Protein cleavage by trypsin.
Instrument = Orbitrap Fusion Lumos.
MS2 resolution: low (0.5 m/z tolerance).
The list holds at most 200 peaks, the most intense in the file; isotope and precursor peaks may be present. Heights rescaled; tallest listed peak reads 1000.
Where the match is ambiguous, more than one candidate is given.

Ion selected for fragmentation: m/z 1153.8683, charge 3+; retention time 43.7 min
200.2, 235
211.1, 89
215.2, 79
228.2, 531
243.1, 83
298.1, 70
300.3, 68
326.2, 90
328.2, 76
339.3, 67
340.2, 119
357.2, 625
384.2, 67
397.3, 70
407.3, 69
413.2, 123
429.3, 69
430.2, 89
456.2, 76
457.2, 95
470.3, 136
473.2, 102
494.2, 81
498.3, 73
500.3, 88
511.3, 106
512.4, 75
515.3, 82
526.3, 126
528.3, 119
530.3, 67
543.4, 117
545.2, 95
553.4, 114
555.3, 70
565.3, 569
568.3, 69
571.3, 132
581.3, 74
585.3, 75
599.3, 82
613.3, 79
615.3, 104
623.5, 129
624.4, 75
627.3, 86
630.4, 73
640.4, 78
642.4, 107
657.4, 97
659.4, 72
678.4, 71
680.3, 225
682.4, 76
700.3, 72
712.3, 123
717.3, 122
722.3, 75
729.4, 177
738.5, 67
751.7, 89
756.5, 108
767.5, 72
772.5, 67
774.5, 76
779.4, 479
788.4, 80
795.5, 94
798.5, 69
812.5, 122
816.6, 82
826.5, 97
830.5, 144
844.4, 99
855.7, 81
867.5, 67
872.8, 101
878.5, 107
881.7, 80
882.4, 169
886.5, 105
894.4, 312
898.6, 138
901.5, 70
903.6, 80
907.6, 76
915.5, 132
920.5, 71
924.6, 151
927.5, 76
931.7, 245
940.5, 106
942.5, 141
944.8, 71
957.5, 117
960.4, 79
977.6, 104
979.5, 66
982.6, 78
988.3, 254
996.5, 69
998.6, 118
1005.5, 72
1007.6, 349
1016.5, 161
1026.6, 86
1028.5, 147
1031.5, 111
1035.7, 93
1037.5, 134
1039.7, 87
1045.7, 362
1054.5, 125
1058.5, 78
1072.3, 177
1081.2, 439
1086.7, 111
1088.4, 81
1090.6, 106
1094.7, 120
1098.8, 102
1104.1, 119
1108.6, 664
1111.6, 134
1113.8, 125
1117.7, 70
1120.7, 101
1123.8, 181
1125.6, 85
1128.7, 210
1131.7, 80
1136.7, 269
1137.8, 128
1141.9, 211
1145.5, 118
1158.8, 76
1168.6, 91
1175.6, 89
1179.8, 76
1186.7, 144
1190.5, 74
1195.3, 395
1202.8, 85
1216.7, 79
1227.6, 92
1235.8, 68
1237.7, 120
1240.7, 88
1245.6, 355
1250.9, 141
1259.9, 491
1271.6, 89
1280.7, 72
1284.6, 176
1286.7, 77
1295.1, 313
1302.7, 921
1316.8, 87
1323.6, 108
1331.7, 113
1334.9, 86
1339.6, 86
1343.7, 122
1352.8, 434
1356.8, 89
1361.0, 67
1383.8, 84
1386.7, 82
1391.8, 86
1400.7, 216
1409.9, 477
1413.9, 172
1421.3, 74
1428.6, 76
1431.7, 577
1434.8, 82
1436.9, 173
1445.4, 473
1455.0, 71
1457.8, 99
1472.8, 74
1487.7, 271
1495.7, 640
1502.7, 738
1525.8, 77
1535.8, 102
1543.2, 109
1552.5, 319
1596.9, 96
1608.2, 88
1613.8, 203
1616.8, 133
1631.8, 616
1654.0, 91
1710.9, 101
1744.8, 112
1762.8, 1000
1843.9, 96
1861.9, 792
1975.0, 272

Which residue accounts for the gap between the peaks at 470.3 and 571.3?
Peak-to-peak difference 101.0; matches threonine (T), residue mass 101.0.

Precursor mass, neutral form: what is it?
3458.583 Da, obtained as 3 × (m/z − 1.00728).

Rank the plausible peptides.
NLELTADNAEDIADIVMEAEGHTLDVDSATMR
Reliability: almost certain

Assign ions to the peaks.
200.2 -> a2, 211.1 -> b2-NH3, 228.2 -> b2, 339.3 -> b3-H2O, 357.2 -> b3, 407.3 -> y3, 470.3 -> b4, 543.4 -> a5, 553.4 -> b5-H2O, 565.3 -> y5, 571.3 -> b5, 623.5 -> y11²⁺, 642.4 -> b6, 680.3 -> y6, 729.4 -> a7, 779.4 -> y7, 816.6 -> y15²⁺, 894.4 -> y8, 931.7 -> y17²⁺, 942.5 -> b9, 988.3 -> y18²⁺, 1007.6 -> y9, 1045.7 -> y19²⁺, 1054.5 -> b10-NH3, 1081.2 -> y20²⁺, 1108.6 -> y10, 1168.6 -> b11-H2O, 1186.7 -> b11, 1195.3 -> y22²⁺, 1245.6 -> y11, 1259.9 -> y23²⁺, 1271.6 -> a12, 1284.6 -> y12-H2O, 1295.1 -> y24²⁺, 1302.7 -> y12, 1409.9 -> y26²⁺, 1431.7 -> y13, 1445.4 -> y27²⁺, 1495.7 -> y28²⁺, 1502.7 -> y14, 1552.5 -> y29²⁺, 1613.8 -> y15-H2O, 1616.8 -> y30²⁺, 1631.8 -> y15, 1762.8 -> y16, 1861.9 -> y17, 1975.0 -> y18